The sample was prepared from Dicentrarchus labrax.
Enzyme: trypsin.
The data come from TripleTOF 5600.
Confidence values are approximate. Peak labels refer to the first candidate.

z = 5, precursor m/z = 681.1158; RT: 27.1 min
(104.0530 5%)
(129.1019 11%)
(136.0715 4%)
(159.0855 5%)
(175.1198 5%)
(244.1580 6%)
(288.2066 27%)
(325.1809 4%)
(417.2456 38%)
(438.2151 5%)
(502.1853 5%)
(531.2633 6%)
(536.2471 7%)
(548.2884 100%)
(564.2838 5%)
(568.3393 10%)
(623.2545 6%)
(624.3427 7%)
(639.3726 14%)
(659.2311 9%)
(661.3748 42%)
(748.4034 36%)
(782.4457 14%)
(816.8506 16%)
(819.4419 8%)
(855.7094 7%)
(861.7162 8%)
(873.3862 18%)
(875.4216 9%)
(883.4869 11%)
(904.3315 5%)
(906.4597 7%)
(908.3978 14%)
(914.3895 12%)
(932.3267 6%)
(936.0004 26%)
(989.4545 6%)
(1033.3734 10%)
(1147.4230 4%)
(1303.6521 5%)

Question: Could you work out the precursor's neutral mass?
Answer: Mass (neutral) 3400.543 Da, computed as (m/z − 1.00728) × 5.

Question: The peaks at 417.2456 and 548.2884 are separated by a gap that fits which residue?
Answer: The peaks are 131.0428 apart, matching methionine (M) with residue mass 131.0405.

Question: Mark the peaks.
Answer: 175.1198 y1 +R, 288.2066 y2 +I, 417.2456 y3 +E, 548.2884 y4 +M, 661.3748 y5 +L, 748.4034 y6 +S, 819.4419 y7 +A, 906.4597 y8 +S, 659.2311 b5, 932.3267 b7 +SW, 1033.3734 b8 +T, 1147.4230 b10 +GG, 816.8506 b14^2, 873.3862 b15^2 +L, 861.7162 b22^3, 914.3895 b24^3 +AS, 531.2633 y4-NH3, 908.3978 b16-NH3^2, 104.0530 imm. M

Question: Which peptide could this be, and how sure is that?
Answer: C[+71.0371]SMHESWTGGKEDLLSQKDYESASLMEIR
Probability: 99%
Other possibilities: none

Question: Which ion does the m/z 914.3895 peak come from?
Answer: What appears at m/z 914.3895 is b24^3, namely the first 24 residues (CSMHESWTGGKEDLLSQKDYESAS), charge 3+.

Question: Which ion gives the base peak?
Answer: The ion y4 accounts for m/z 548.2884: the last 4 residues (MEIR), charge 1+.